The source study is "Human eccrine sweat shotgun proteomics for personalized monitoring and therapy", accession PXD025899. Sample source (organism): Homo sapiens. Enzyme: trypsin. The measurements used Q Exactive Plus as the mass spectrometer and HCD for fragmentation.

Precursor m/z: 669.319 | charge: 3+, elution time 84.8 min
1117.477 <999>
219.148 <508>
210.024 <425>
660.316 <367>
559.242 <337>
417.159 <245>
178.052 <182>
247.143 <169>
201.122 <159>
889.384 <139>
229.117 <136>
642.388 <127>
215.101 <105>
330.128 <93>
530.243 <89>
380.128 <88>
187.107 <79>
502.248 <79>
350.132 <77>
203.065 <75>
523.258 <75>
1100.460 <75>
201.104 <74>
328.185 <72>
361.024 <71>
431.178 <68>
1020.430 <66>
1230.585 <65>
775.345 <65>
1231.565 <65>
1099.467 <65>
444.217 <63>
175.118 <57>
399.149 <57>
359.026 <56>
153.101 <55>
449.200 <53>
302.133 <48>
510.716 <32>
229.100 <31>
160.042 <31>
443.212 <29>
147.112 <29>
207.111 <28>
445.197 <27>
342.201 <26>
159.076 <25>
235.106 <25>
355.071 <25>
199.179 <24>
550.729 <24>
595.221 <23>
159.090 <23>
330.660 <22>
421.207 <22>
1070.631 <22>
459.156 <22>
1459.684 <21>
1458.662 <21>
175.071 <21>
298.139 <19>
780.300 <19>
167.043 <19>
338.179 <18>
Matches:
* VFSDVDLIPMNDHNAYR - high
Modified residues: none | Formula: C88H132N24O28S | Calculated monoisotopic mass: 2004.9364 Da | Explained intensity: 72% | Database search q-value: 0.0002 | Source protein: Beta-1,4-galactosyltransferase 1 (B4GALT1, P15291) | Location: 245-261 | Organism: Homo sapiens | Cleavage: one end was not made by the enzyme
Assignments:
int(SD-CO) 175.071
y1 175.118
int(DV-CO) 187.107
int(PM-CO) 201.104
int(DL-CO) 201.122
int(SD) 203.065
int(FS-CO) 207.111
int(DV) 215.101
a2 219.148
int(PM) 229.100
int(DL) 229.117
int(FS) 235.106
b2 247.143
int(SDV) 302.133
int(VDL) 328.185
int(DVD) 330.128
y5^2+ 330.660
y2 338.179
int(DLI) 342.201
int(FSD) 350.132
int(SDVD) 417.159
a4 421.207
int(DVDL) 443.212
y7^2+ 445.197
b4 449.200
y8^2+ 510.716
y4 523.258
y9-NH3^2+ 550.729
y9^2+ 559.242
int(PMNDH) 595.221
y5 660.316
y6 775.345
y7 889.384
y8 1020.430
y9-H2O 1099.467
y9-NH3 1100.460
y9 1117.477
y12 1458.662